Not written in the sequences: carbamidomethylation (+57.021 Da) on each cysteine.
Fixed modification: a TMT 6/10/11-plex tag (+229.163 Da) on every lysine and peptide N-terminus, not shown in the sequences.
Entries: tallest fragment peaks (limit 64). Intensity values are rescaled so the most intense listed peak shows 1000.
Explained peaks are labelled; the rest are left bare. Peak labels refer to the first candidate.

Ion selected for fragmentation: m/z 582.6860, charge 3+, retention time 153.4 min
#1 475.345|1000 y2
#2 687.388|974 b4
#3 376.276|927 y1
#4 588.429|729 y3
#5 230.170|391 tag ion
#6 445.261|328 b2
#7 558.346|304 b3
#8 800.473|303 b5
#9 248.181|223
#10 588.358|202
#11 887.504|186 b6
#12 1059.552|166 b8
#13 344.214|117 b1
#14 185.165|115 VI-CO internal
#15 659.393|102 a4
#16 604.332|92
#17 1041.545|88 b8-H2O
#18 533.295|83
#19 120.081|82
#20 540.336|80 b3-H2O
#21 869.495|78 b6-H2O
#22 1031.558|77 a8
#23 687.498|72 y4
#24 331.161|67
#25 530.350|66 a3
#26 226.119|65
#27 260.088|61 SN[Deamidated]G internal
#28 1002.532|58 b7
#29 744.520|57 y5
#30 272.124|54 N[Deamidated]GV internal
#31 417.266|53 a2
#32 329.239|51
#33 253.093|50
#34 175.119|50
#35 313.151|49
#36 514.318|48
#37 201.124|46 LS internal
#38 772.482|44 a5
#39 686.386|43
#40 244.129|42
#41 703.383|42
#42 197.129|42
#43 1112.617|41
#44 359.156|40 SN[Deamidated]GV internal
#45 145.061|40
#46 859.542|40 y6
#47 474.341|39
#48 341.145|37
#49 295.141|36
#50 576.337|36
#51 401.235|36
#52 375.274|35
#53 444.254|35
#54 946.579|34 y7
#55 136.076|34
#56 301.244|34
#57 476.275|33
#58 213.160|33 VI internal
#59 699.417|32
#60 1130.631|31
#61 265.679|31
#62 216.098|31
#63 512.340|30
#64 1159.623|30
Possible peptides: {"NTLELSN[Deamidated]GVIVK": 0.99}
PTMs: deamidation on N7
Elemental formula: C72[13C]8H138N16[15N]2O24
Explained intensity: 78%
Bonds covered: 11 of 11
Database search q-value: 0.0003
From protein: Apolipoprotein B-100 (APOB, P04114)
Protein positions: 2865-2876

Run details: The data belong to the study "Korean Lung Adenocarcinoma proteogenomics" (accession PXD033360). Biological source: Homo sapiens. Sample conditions: material: lung tissue; clinical group: never-smoker lung adenocarcinoma without EGFR or ALK alteration; extract: tryptic peptides, high-pH reversed-phase fraction, global proteome; fraction: 18. Cleaved with trypsin. Spectra were acquired by HCD fragmentation; the instrument was Q Exactive.